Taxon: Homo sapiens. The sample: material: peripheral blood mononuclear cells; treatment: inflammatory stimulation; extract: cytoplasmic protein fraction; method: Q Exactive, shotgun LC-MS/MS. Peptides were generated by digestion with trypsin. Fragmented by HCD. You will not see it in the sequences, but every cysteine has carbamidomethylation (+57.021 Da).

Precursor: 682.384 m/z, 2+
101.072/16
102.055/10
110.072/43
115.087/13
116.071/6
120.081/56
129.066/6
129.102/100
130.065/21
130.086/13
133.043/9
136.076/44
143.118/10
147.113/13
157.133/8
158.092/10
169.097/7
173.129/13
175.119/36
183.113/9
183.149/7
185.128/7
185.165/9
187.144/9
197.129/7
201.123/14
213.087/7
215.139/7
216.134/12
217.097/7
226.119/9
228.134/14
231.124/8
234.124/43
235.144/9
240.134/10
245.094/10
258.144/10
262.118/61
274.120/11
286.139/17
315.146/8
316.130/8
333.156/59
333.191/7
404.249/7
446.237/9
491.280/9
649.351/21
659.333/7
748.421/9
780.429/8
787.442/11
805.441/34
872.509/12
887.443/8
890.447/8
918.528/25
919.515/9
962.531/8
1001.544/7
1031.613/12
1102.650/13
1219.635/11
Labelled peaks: {"102.055": "imm(E)", "120.081": "imm(F)", "129.102": "y1-H2O", "130.086": "y1-NH3", "147.113": "y1", "157.133": "int(AL-CO)", "185.128": "int(AL)", "216.134": "int(SK)", "234.124": "a2", "245.094": "b2-NH3", "258.144": "y2-H2O", "262.118": "b2", "315.146": "b3-H2O", "316.130": "b3-NH3", "333.156": "b3", "404.249": "y3", "446.237": "b4", "491.280": "y4", "649.351": "y6", "748.421": "y7", "787.442": "y8-H2O", "805.441": "y8", "918.528": "y9", "1031.613": "y10", "1102.650": "y11"}
First choice: NFALLGVGTSKEK
Estimated confidence: confident
PTMs: none
Molecular formula: C61H102N16O19
Explained intensity: 55%
Bonds covered: 9 of 12
Organism: Homo sapiens
Measured neutral mass: 1362.753 Da